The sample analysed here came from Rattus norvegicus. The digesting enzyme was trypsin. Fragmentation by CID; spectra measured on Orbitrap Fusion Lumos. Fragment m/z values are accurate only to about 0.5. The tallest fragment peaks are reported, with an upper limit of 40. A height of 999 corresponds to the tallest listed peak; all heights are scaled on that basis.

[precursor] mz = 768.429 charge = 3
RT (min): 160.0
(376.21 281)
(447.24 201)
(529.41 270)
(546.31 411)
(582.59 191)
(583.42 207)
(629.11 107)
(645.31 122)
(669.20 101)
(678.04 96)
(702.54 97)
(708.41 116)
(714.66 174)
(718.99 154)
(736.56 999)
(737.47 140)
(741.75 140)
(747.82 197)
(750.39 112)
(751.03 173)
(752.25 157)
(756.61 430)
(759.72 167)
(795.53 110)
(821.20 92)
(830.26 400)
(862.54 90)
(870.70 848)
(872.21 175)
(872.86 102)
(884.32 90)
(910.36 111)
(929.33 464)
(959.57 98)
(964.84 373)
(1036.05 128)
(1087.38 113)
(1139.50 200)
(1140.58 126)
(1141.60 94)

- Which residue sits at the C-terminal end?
  Lysine, K.

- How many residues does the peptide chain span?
  Peptide length = 18 residues.

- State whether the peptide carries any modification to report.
  Yep: a TMT 6/10/11-plex tag on the N-terminus, carbamidomethylation on C4 and a TMT 6/10/11-plex tag on K18.

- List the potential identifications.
  [+229.1629]-QIAC[+57.0215]GISQGLADNTVVAK[+229.1629] - very high

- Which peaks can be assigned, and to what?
  870.70 b15-H2O++; 929.33 b16++; 546.31 y3; 830.26 b14++; 964.84 b17++; 376.21 y1; 447.24 y2; 645.31 y4; 1087.38 b8; 959.57 b7

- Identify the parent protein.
  Threonine--tRNA ligase 1, cytoplasmic (Tars1, Q5XHY5), residues 76 to 93.